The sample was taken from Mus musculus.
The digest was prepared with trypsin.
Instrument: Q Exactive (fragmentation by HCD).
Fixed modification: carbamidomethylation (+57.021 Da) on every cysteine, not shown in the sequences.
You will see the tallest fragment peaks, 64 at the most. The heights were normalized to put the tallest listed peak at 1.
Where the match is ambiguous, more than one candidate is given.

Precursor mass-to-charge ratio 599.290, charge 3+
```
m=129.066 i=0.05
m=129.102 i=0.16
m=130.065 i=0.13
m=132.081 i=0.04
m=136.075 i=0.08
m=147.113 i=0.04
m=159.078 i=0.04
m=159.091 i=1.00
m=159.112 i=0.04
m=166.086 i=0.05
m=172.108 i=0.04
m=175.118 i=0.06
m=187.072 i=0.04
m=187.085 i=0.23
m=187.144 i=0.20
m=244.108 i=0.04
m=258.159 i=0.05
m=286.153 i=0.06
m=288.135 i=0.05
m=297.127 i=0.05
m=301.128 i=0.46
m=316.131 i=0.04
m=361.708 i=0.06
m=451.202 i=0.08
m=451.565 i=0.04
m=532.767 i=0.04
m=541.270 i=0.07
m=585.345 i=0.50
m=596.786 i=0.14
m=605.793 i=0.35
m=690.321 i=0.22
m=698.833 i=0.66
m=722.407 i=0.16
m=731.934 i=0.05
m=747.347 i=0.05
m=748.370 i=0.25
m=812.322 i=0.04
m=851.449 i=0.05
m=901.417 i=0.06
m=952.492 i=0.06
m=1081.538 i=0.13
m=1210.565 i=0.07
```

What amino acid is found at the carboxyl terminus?
R = arginine.

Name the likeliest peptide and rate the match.
GGWVWEETEHPAK[+114.0429]R (99%)

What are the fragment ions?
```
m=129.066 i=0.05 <?>
m=129.102 i=0.16 <?>
m=130.065 i=0.13 <?>
m=132.081 i=0.04 <?>
m=136.075 i=0.08 <?>
m=147.113 i=0.04 <?>
m=159.078 i=0.04 <?>
m=159.091 i=1.00 <imm(W)>
m=159.112 i=0.04 <?>
m=166.086 i=0.05 <?>
m=172.108 i=0.04 <?>
m=175.118 i=0.06 <y1>
m=187.072 i=0.04 <?>
m=187.085 i=0.23 <?>
m=187.144 i=0.20 <?>
m=244.108 i=0.04 <internal-GW>
m=258.159 i=0.05 <internal-WV-CO>
m=286.153 i=0.06 <internal-WV>
m=288.135 i=0.05 <internal-WE-CO>
m=297.127 i=0.05 <?>
m=301.128 i=0.46 <b3>
m=316.131 i=0.04 <internal-WE>
m=361.708 i=0.06 <y5++>
m=451.202 i=0.08 <?>
m=451.565 i=0.04 <?>
m=532.767 i=0.04 <y8-NH3++>
m=541.270 i=0.07 <y8++>
m=585.345 i=0.50 <y4>
m=596.786 i=0.14 <y9-H2O++>
m=605.793 i=0.35 <y9++>
m=690.321 i=0.22 <y10-NH3++>
m=698.833 i=0.66 <y10++>
m=722.407 i=0.16 <y5>
m=731.934 i=0.05 <?>
m=747.347 i=0.05 <?>
m=748.370 i=0.25 <y11++>
m=812.322 i=0.04 <?>
m=851.449 i=0.05 <y6>
m=901.417 i=0.06 <?>
m=952.492 i=0.06 <y7>
m=1081.538 i=0.13 <y8>
m=1210.565 i=0.07 <y9>
```

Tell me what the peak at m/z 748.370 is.
The signal at m/z 748.370 is annotated y11++: the last 11 residues (VWEETEHPAKR), charge 2+.

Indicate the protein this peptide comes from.
Pseudouridylate synthase 1 homolog (Pus1, Q9WU56), residues 51 to 64.